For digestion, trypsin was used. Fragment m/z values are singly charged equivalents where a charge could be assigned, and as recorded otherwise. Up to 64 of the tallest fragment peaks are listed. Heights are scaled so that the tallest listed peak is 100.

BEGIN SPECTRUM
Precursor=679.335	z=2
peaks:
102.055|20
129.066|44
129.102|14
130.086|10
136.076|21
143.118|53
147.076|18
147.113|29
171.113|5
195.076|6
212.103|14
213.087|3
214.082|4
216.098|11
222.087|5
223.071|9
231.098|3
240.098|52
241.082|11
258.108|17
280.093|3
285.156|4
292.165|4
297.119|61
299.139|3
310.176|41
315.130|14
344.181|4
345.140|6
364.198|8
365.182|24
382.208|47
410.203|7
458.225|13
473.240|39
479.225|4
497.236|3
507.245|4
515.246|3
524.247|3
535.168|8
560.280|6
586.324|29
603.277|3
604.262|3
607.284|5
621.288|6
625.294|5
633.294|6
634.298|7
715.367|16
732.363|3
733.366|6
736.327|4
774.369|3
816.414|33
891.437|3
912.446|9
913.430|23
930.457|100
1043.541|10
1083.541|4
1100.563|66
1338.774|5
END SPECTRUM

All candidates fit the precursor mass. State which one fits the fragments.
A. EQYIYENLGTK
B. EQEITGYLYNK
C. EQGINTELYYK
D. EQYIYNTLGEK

C fits best. Matched b and y fragment ions: 3 for A, 3 for B, 11 for C and 3 for D.

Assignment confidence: confident
Fragment annotation: 147.113 -> y_1, 310.176 -> y_2, 473.240 -> y_3, 586.324 -> y_4, 715.367 -> y_5, 816.414 -> y_6, 930.457 -> y_7, 1043.541 -> y_8, 1100.563 -> y_9, 258.108 -> b_2, 315.130 -> b_3, 129.102 -> y_1-H2O, 130.086 -> y_1-NH3, 292.165 -> y_2-H2O, 912.446 -> y_7-H2O, 913.430 -> y_7-NH3, 1083.541 -> y_9-NH3, 240.098 -> b_2-H2O, 241.082 -> b_2-NH3, 297.119 -> b_3-H2O, 410.203 -> b_4-H2O, 524.247 -> b_5-H2O, 625.294 -> b_6-H2O, 102.055 -> a_1, 143.118 -> int GI-CO, 171.113 -> int GI, 213.087 -> int TE-H2O, 216.098 -> int NT, 231.098 -> int TE, 285.156 -> int GIN, 344.181 -> int TEL, 345.140 -> int NTE, 458.225 -> int INTE, 507.245 -> int TELY, 136.076 -> imm Y